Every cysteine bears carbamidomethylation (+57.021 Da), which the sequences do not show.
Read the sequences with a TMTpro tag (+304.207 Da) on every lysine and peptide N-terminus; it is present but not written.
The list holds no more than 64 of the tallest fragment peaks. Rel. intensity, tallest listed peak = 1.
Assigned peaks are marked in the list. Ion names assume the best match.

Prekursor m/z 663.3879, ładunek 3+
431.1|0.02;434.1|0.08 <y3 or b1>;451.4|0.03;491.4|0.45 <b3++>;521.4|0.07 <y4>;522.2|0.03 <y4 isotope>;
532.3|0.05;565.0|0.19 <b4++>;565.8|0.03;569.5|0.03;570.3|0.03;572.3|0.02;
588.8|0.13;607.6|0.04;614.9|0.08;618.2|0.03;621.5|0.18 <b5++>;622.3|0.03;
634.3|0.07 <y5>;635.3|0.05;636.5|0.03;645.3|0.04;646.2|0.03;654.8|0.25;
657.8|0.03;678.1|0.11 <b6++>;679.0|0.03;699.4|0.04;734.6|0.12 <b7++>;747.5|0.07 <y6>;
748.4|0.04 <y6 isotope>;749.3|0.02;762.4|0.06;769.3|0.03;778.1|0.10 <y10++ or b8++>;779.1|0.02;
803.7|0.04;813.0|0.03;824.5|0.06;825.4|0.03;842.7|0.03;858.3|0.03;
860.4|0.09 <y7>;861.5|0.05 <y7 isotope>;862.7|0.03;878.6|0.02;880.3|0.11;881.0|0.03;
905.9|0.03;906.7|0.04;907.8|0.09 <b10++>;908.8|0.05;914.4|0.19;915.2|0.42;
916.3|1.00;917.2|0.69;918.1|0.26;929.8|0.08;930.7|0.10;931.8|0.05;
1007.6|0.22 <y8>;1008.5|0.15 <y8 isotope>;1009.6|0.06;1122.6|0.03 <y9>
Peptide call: EKDFIILSCVR
P(correct): 99%
Mods: only the fixed ones | Theoretical neutral mass: 1987.1422 Da | Intensity explained: 32% | Bond coverage: 7 of 10 | Observed mass: 1987.142 Da

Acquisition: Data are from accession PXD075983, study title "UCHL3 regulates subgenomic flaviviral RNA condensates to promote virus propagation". This sample is of Homo sapiens origin. Biotin-labelled proteins captured on streptavidin magnetic beads, eluted by boiling, digested, TMT labelled, peptides fractionated; LC-MS/MS on Q Exactive Orbitrap. Sample conditions: strain: HEK293; material: streptavidin pulldown of cell lysate; extract: biotinylated proteins (BASU proximity labelling, streptavidin enrichment); mixed conditions: ZIKV sfRNA-BoxB or control RNA motif, Zika virus or mock infection. Peptides were generated by digestion with trypsin. Mass spectrometer Q Exactive HF, fragmentation CID. Expect fragment mass errors of up to 0.5 m/z.